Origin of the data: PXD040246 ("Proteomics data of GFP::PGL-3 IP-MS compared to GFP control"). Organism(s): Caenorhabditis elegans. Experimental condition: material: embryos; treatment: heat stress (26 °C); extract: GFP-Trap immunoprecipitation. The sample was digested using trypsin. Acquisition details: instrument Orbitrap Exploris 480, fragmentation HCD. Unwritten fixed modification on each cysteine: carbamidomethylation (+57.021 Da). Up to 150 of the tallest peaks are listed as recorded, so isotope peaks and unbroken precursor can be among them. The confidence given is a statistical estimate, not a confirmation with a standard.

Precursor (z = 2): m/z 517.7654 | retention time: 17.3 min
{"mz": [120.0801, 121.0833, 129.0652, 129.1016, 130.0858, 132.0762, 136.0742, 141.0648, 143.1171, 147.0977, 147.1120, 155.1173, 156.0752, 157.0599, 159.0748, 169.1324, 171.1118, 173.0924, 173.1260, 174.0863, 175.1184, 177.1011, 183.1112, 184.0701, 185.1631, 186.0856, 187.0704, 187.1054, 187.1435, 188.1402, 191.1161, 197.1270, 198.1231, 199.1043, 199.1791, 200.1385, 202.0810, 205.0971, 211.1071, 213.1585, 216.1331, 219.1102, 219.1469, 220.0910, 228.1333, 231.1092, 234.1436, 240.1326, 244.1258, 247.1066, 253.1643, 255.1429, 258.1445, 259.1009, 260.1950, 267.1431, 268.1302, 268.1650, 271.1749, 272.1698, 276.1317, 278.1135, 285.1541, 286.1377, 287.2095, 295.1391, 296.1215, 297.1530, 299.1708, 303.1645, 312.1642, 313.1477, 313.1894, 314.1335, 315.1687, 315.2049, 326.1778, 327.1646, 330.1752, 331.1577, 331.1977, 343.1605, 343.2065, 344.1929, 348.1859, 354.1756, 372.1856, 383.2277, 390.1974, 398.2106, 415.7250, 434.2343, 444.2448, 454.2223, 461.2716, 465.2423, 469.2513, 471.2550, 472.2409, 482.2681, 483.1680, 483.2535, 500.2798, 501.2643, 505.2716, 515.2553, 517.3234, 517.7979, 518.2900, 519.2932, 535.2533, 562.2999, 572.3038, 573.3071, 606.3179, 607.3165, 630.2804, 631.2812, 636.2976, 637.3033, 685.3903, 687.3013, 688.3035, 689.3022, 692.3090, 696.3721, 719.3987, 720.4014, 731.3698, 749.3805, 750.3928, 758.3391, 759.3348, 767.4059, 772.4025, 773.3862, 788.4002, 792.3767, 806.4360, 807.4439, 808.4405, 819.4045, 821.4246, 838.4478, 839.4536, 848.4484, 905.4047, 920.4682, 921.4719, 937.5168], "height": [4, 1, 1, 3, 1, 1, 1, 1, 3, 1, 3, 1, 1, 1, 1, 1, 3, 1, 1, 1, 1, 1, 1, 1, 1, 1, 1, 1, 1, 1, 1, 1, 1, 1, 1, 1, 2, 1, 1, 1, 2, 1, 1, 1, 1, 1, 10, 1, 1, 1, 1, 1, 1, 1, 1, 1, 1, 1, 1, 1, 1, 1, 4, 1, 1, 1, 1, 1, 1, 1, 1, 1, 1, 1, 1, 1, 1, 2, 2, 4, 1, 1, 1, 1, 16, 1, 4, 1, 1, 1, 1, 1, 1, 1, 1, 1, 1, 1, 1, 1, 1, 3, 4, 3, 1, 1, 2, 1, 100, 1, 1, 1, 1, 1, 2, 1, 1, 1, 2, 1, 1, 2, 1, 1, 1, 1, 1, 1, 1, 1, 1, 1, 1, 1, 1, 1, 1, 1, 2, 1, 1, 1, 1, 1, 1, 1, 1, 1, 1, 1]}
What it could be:
1. ADVLTGM[Oxidation]PSK, probability 0.99
Modified residues: oxidation on M7; Molecular formula: C43H75N11O16S; Error: +4.7 ppm; Explained intensity: 12%; Bonds covered: 7 of 9; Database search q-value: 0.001; Observed mass: 1033.516 Da
Fragment ions:
- 129.1016: y1-H2O
- 130.0858: y1-NH3
- 147.1120: y1
- 159.0748: a2
- 187.0704: b2
- 216.1331: y2-H2O
- 234.1436: y2
- 258.1445: a3
- 268.1302: y5²⁺
- 286.1377: b3
- 313.1894: y3-H2O
- 331.1977: y3
- 415.7250: y8-H2O²⁺
- 471.2550: y5-CH4SO
- 535.2533: y5
- 572.3038: y6-CH4SO
- 573.3071: y6-CH4SO iso1
- 636.2976: y6
- 637.3033: y6 iso1
- 731.3698: y7-H2O
- 749.3805: y7
- 848.4484: y8